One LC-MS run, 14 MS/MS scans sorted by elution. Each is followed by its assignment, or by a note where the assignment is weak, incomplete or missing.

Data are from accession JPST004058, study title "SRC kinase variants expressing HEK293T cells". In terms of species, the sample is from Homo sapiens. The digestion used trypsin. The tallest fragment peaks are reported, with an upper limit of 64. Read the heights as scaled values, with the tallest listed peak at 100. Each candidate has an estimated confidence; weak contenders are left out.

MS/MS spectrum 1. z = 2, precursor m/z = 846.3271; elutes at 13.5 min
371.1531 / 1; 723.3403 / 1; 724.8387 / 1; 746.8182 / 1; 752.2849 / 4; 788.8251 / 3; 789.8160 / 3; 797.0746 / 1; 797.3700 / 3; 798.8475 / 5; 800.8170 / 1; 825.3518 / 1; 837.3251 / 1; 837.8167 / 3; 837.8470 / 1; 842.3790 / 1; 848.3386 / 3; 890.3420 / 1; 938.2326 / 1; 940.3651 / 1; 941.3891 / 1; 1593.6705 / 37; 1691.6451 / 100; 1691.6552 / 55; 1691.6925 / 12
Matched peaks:
940.3651	y(8)
788.8251	y(13)^2+
752.2849	b(6)
842.3790	y(8)-98
837.3251	precursor-18^2+
837.8167	precursor-17^2+
1691.6451	precursor
Putative peptide: DRDYSDHPS(+79.97)GGSYR
Probability: 30%
Could also be: DRDYSDHPSGGS(+79.97)YR (25%)
Same sequence; the site is what is uncertain.

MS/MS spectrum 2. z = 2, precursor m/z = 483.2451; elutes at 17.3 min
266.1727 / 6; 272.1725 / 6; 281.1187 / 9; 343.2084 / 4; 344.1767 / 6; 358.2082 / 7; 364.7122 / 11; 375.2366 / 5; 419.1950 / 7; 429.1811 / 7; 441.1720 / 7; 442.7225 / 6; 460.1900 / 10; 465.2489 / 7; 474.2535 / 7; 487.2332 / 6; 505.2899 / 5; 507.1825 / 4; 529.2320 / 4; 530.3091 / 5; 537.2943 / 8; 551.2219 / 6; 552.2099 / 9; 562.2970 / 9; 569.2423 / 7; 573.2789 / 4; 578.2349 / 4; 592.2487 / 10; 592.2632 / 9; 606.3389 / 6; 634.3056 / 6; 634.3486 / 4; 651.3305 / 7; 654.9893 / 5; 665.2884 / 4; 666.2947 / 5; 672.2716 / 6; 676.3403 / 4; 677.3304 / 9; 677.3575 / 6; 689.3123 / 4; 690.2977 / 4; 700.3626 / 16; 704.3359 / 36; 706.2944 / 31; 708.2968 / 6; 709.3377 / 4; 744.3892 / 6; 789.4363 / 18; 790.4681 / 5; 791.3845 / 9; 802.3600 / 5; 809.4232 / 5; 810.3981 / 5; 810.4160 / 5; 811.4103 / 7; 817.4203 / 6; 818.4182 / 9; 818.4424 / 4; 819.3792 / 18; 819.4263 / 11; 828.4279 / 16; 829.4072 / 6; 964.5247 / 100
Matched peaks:
537.2943	y(4)
700.3626	y(5) +Y
828.4279	y(6) +Q
429.1811	b(3) +HQY
592.2487	b(4) +Y
706.2944	b(5) +N
819.3792	b(6) +L
811.4103	y(6)-17
802.3600	b(6)-17
791.3845	a(6)
Putative peptide: HQYYNLK
Probability: 95%
Bonds covered: 6 of 6 | From protein: General transcription factor IIF subunit 2 (GTF2F2, P13984) | Stretches of unproven order: none

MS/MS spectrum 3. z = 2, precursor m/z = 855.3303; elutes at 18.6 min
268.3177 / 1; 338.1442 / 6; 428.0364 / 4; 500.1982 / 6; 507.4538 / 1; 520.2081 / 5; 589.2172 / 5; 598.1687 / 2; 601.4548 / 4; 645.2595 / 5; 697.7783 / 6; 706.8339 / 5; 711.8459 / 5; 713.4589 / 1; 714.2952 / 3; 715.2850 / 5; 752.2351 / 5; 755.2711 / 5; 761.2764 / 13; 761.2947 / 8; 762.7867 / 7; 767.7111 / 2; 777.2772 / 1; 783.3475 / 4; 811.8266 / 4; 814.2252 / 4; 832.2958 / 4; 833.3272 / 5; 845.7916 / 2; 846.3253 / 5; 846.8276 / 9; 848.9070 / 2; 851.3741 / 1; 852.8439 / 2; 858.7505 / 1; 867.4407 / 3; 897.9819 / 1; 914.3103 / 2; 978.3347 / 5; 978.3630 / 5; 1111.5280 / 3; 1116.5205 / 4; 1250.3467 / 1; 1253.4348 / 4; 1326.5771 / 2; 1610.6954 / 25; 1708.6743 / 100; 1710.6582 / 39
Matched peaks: none made
Putative peptide: no peptide assigned

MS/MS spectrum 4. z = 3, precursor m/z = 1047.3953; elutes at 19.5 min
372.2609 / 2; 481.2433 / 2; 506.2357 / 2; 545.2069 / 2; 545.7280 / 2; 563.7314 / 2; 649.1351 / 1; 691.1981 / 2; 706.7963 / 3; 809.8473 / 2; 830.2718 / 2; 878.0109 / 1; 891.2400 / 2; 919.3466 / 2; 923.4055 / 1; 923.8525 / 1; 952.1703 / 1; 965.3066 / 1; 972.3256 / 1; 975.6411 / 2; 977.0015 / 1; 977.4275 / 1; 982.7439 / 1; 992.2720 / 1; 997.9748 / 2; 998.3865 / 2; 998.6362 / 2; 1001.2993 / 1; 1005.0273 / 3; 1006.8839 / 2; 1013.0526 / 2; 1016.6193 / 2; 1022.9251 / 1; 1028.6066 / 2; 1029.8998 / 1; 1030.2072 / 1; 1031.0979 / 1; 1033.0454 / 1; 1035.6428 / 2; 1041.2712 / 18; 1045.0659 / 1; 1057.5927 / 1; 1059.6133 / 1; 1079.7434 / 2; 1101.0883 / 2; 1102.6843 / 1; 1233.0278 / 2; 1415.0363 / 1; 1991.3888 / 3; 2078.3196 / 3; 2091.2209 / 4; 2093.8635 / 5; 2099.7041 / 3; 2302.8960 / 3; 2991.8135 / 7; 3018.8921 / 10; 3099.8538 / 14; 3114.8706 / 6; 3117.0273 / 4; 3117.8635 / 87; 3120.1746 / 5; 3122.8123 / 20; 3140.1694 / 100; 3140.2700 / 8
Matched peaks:
372.2609	y(3) +PKK
809.8473	y(14)^2+
830.2718	b(14)^2+
3140.1694	precursor
Putative peptide: HNQGDS(+79.97)DDDVEETHPMDGNDSDYDPKK
Probability: 30%
Could also be: HNQGDSDDDVEET(+79.97)HPMDGNDSDYDPKK (15%); HNQGDSDDDVEETHPMDGNDSDY(+79.97)DPKK (5%)
Same sequence; the site is what is uncertain.

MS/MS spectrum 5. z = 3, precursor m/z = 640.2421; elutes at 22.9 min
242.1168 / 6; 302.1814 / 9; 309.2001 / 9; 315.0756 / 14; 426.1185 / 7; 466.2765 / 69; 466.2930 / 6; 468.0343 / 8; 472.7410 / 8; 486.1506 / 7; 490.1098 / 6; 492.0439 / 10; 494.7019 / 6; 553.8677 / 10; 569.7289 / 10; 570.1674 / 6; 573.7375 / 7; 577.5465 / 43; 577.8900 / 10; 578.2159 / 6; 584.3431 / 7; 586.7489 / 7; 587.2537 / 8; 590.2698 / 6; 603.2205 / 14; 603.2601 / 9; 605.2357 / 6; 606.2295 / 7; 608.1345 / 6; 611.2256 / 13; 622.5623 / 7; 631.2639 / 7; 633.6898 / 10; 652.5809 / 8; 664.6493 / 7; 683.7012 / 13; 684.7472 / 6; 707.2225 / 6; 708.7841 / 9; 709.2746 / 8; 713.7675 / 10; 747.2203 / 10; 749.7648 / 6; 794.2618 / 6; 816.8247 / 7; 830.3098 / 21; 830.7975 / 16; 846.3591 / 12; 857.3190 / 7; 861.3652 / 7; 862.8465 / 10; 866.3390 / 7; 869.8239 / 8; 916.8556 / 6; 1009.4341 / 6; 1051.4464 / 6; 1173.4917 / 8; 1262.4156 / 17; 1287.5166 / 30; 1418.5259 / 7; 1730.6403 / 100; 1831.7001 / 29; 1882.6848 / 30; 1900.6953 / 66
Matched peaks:
466.2765	y(4)
846.3591	y(6) +Y(+79.97)H
1009.4341	y(7) +Y
586.7489	y(8)^2+ +Y
1287.5166	y(9) +D
708.7841	y(10)^2+ +E
830.3098	y(11)^2+ +Y(+79.97)
553.8677	y(11)^3+
1730.6403	y(12) +A
577.5465	y(12)^3+
1831.7001	y(13) +T
611.2256	y(13)^3+
747.2203	b(6)
857.3190	y(12)-17^2+
242.1168	b(3)-18
707.2225	int(YYY(+79.97)H)
587.2537	y(8)^2+ M+1
Putative peptide: STAY(+79.97)EDYYY(+79.97)HPPPR
Probability: 75%
Could also be: STAY(+79.97)EDYY(+79.97)YHPPPR (20%)
Same sequence; the site is what is uncertain.
From protein: Heterogeneous nuclear ribonucleoprotein R (HNRNPR, O43390)

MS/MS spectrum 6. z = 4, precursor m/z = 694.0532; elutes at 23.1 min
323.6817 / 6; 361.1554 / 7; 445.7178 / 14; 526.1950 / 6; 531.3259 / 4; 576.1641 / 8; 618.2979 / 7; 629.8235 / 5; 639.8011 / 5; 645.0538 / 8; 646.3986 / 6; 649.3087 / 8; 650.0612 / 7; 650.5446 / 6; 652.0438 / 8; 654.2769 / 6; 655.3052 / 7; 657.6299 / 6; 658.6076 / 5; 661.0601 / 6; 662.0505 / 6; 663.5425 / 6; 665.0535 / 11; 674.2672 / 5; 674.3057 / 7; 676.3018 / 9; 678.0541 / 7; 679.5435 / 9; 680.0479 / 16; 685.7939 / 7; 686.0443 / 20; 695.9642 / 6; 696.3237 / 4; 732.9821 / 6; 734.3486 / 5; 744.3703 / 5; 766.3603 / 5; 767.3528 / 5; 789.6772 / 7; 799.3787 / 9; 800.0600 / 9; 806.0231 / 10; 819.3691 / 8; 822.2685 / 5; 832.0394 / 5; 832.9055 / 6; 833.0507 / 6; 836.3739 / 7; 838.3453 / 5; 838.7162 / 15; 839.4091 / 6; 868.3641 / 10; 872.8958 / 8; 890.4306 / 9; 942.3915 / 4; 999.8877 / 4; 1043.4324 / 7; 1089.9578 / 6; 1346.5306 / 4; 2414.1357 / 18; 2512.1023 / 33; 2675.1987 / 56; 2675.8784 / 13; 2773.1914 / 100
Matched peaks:
531.3259	y(4)
323.6817	y(5)^2+ +D
890.4306	y(7) +DE
445.7178	y(7)^2+
1346.5306	y(11)
1043.4324	y(17)^2+
695.9642	y(17)^3+
2512.1023	y(21)
361.1554	b(3) +NM(+15.99)V
942.3915	b(16)^2+
999.8877	b(17)^2+ +D
2414.1357	y(21)-98
678.0541	precursor-64^4+
2773.1914	precursor
Putative peptide: NM(+15.99)VDLVNTHHLHS(+79.97)SSDDEDDRLK
Probability: 35%
Could also be: NM(+15.99)VDLVNTHHLHSS(+79.97)SDDEDDRLK (20%); NM(+15.99)VDLVNTHHLHSSS(+79.97)DDEDDRLK (15%); NM(+15.99)VDLVNT(+79.97)HHLHSSSDDEDDRLK (15%)
Same sequence; the site is what is uncertain.
From protein: Serine/threonine-protein phosphatase 6 regulatory subunit 1 (PPP6R1, Q9UPN7)

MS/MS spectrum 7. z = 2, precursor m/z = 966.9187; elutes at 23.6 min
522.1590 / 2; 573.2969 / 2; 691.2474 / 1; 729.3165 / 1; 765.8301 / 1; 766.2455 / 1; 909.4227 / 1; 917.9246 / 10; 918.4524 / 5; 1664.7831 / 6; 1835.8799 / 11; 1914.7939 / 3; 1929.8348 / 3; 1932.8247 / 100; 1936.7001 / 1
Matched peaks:
573.2969	y(5)
1664.7831	y(15)
918.4524	y(8)-17
522.1590	b(5)-98
917.9246	precursor-98^2+
1932.8247	precursor
Putative peptide: TS(+79.97)PSS(+79.97)PAPLPHQEATPR
Probability: 30%
Could also be: TS(+79.97)PS(+79.97)SPAPLPHQEATPR (10%); TS(+79.97)PSSPAPLPHQEAT(+79.97)PR (5%)
Same sequence; the site is what is uncertain.

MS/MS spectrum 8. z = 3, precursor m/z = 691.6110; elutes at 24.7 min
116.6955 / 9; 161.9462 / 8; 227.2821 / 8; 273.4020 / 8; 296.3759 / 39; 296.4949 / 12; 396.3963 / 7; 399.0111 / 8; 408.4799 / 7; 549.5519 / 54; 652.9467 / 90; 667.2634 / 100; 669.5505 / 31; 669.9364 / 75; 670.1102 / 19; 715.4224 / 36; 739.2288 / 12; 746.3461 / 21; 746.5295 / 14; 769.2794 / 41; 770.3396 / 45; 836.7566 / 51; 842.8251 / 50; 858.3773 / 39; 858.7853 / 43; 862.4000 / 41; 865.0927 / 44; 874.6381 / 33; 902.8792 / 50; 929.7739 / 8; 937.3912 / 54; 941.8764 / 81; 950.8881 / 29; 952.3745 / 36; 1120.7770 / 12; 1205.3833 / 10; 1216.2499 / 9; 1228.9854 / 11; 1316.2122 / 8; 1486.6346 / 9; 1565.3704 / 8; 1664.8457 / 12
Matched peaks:
858.3773	y(6)
842.8251	y(13)^2+
862.4000	b(8)
858.7853	b(14)^2+
941.8764	y(15)-18^2+
937.3912	y(16)-98^2+
Putative peptide: TASETRSEGS(+79.97)EY(+79.97)EEIPK
Probability: 70%
Could also be: TASETRS(+79.97)EGSEY(+79.97)EEIPK (10%)
Same sequence; the site is what is uncertain.

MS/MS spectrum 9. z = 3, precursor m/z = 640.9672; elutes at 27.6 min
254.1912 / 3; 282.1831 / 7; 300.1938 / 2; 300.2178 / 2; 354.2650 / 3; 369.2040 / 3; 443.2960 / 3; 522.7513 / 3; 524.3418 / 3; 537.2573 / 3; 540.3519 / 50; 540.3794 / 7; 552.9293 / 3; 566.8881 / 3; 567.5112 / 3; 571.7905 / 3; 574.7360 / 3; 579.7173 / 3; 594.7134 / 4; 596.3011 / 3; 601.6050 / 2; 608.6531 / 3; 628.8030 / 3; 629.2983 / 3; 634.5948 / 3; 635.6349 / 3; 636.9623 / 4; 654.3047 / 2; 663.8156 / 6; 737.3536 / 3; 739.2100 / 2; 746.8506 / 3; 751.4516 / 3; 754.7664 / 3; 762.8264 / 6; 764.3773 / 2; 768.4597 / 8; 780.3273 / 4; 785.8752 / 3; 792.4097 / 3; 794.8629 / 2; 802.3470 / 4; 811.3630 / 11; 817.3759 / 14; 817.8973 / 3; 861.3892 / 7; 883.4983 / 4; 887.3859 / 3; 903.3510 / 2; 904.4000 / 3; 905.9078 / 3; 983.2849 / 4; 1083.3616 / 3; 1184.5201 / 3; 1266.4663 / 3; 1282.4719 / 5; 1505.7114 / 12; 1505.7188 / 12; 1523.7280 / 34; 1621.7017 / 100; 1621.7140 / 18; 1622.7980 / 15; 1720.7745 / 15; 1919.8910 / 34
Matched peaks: none made
Putative peptide: not identified

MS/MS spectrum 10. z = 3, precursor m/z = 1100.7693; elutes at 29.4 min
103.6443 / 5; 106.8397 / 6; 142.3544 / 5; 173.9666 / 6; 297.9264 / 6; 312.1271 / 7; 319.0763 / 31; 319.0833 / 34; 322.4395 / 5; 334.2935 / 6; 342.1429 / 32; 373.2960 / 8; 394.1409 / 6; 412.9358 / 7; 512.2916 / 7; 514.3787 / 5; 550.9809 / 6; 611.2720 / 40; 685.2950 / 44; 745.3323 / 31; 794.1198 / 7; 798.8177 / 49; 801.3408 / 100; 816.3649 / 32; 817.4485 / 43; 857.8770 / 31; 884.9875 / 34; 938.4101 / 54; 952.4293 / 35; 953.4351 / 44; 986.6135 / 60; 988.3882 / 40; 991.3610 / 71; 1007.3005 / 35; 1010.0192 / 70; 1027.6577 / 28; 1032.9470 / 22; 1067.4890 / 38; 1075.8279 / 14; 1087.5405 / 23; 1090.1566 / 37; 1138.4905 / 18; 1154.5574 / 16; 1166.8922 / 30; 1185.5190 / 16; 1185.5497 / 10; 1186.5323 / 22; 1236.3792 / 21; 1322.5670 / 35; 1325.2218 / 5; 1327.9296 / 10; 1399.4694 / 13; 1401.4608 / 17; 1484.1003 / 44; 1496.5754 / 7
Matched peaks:
1236.3792	y(10)
1399.4694	y(11) +Y
745.3323	b(8)
816.3649	b(9) +A
1185.5190	b(13)
952.4293	b(11)-18
1186.5323	b(13) M+1
Putative peptide: FPSGNQGGAGPSQGSGGGTGGSVYTEDNDDDLY(+79.97)G
Probability: 55%

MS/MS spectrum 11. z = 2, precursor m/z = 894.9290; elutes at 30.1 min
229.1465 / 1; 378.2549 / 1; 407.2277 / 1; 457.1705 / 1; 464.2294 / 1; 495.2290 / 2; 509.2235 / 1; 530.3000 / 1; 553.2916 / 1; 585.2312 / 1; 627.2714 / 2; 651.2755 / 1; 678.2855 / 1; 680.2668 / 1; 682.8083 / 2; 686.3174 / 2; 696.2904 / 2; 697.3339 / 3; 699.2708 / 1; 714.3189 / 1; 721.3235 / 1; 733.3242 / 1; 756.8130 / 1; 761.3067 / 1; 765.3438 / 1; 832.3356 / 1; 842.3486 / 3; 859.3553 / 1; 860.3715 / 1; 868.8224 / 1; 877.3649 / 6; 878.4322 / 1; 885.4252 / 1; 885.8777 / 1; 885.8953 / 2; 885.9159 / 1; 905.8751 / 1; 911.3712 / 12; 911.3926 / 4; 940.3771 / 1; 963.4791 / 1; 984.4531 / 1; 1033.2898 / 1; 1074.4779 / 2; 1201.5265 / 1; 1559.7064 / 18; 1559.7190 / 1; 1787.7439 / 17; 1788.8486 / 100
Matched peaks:
407.2277	y(3) +YPK
1559.7064	y(13)
553.2916	b(5)
682.8083	b(12)-18^2+
885.9159	precursor-18^2+
1788.8486	precursor
Putative peptide: TKPPEGY(+79.97)DTVTLYPK
Probability: 50%

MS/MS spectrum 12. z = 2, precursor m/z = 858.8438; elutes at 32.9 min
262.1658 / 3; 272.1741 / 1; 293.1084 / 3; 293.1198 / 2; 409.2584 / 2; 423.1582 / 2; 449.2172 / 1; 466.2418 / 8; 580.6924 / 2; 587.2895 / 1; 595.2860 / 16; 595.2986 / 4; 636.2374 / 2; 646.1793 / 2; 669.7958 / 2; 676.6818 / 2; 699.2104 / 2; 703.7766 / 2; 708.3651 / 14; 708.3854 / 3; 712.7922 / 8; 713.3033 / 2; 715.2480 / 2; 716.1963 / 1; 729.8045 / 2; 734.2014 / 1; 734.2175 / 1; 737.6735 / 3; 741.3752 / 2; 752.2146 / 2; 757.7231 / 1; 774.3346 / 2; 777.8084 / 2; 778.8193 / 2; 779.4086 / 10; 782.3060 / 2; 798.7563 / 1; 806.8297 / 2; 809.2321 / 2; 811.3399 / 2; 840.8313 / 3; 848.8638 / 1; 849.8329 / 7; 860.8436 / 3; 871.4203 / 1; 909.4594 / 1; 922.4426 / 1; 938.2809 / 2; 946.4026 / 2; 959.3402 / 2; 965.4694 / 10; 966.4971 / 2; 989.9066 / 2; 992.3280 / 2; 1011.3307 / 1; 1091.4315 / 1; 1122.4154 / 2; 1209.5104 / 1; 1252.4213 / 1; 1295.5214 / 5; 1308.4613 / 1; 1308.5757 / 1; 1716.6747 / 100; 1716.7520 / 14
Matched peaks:
466.2418	y(4)
595.2860	y(5) +E
708.3651	y(6) +L
779.4086	y(7) +A
965.4694	y(9) +GE
1295.5214	y(11) +SY(+79.97)
712.7922	y(12)^2+ +E
293.1084	b(2) +YE
752.2146	b(5) +ESY(+79.97)
809.2321	b(6) +G
938.2809	b(7) +E
1122.4154	b(9) +AL
1308.4613	b(11) +EG
449.2172	y(4)-17
703.7766	y(12)-18^2+
734.2014	b(5)-18
849.8329	precursor-18^2+
1716.6747	precursor
Putative peptide: YEESY(+79.97)GEALEGFSR
Probability: 98%
Bonds covered: 9 of 13 | From protein: Tetratricopeptide repeat protein 5 (TTC5, Q8N0Z6) | Stretches of unproven order: Y1-E2, S4-Y5, F12-R14

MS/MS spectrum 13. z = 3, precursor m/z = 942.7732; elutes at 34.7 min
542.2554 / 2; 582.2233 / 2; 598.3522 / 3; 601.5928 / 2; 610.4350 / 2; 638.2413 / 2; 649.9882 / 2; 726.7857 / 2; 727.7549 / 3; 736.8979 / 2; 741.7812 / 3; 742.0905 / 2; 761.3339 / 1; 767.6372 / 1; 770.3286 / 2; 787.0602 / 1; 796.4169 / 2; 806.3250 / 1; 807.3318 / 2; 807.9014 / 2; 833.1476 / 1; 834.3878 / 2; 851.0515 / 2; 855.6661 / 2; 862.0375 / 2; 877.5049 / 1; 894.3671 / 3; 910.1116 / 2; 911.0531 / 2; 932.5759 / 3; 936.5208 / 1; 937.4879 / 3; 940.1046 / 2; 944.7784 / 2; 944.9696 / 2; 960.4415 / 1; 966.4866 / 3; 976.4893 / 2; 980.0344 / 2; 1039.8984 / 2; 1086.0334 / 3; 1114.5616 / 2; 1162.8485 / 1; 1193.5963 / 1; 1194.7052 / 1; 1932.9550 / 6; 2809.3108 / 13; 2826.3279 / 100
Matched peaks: none made
Putative peptide: unidentified

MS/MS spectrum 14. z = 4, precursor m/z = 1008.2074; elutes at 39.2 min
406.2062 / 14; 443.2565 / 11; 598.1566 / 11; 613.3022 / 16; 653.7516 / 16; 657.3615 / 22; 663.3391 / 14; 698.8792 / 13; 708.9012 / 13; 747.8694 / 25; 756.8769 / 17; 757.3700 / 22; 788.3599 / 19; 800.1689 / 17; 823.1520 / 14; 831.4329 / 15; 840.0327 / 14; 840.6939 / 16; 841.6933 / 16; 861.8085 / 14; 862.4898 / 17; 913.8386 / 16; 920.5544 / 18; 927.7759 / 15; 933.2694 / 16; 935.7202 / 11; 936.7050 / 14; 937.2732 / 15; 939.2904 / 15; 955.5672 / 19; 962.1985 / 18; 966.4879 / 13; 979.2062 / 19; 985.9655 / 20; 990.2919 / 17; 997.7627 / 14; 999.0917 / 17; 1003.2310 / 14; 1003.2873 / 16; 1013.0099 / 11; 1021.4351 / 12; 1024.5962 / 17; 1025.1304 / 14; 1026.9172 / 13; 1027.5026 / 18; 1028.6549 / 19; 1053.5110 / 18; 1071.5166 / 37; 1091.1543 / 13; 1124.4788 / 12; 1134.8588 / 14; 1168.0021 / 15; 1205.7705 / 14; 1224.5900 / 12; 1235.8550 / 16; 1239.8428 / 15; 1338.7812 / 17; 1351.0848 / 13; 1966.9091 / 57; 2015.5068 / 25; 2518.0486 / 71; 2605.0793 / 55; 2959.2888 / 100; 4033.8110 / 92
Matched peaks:
2518.0486	y(22)
840.0327	y(22)^3+
2605.0793	y(23) +S
2959.2888	y(27)
1071.5166	b(9)
613.3022	b(11)^2+ +PG
756.8769	b(14)^2+ +VTS
1021.4351	y(8)-17
1053.5110	b(9)-18
747.8694	b(14)-18^2+
Putative peptide: T(+79.97)PPRDLPTIPGVTSPSSDEPPMEASQSHLRNS(+79.97)PEDK
Probability: 40%
Could also be: TPPRDLPT(+79.97)IPGVTSPSSDEPPMEASQSHLRNS(+79.97)PEDK (15%)
Same sequence; the site is what is uncertain.